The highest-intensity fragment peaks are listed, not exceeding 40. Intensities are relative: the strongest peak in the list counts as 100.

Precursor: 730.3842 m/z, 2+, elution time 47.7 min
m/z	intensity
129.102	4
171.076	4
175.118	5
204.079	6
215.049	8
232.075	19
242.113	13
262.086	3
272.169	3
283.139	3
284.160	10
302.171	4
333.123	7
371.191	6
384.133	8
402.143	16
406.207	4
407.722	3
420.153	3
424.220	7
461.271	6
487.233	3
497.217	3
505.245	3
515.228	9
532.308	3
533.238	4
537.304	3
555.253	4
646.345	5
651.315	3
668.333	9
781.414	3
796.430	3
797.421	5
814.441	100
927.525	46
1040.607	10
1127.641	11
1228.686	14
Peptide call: AC[Carbamidomethyl]TSILPANASNIK, very strong
Mods: carbamidomethylation on C2 | Elemental formula: C61H106N18O21S | Calculated mass: 1458.7501 Da | Explained intensity: 78% | Backbone bonds with an ion: 8 of 13 | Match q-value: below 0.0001 | Protein: T-complex protein 1 subunit theta (100116313, A0A7M7J578) | Organism: Nasonia vitripennis | Observed mass: 1458.754 Da | Order not shown by the fragments: A1-C2, P7-A8, S11-K14
Fragment assignments: y8 (814.441), y9 (927.525), b2 (232.075), b4-H2O (402.143), y12 (1228.686), y11 (1127.641), int TSI-H2O (284.160), y10 (1040.607), b5-H2O (515.228), b3 (333.123), y4 (461.271), a2 (204.079), y8-NH3 (797.421), y6 (646.345), b5 (533.238), int PANASN (555.253), int TSI (302.171), y1-H2O (129.102), a5 (505.245), y5 (532.308), b4 (420.153), y8(2+) (407.722), y8-H2O (796.430), int PAN (283.139), int C[Carbamidomethyl]T (262.086)

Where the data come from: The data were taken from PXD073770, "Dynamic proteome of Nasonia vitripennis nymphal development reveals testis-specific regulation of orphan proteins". Sampled organism(s): Nasonia vitripennis. The proteins underwent trypsin digestion. What were the spectra measured on? Q Exactive HF.